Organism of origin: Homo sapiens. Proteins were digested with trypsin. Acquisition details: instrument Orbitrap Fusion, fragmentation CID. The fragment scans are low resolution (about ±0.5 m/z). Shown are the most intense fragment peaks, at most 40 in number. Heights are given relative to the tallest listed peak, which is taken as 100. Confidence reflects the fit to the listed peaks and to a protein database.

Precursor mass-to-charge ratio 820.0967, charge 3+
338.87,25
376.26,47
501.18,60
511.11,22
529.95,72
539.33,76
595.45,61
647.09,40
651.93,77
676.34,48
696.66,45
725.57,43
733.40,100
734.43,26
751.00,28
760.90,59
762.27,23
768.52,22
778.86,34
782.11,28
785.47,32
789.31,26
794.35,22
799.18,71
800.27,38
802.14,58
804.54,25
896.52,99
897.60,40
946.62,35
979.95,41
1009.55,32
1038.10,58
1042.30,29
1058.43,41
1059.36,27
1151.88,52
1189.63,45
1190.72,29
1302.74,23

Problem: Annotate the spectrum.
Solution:
376.26 y1+
539.33 y2+
676.34 y3+
338.87 y3++
733.40 y4+
896.52 y5+
1009.55 y6+
979.95 y14++
501.18 b2+
1058.43 b7+
529.95 b7++
1189.63 b8+
595.45 b8++
1302.74 b9+
651.93 b9++
725.57 b10++
782.11 b11++
1042.30 b15++
734.43 y4+ isotope
897.60 y5+ isotope
1059.36 b7+ isotope
1190.72 b8+ isotope

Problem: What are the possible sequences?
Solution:
#1 (tmt)-TK(ac)PSDEEMLFIYGHYK(tmt) (0.99)

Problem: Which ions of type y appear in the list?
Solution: y1, y2, y3, y4, y5, y6 and y14.

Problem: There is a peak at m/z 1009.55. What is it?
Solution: The ion y6+ accounts for m/z 1009.55: the last 6 residues (IYGHYK), charge 1+.

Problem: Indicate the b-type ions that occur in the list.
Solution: b2, b7, b8, b9, b10, b11 and b15.

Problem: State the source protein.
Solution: Acyl-CoA-binding protein (DBI, P07108), residues 18 to 33.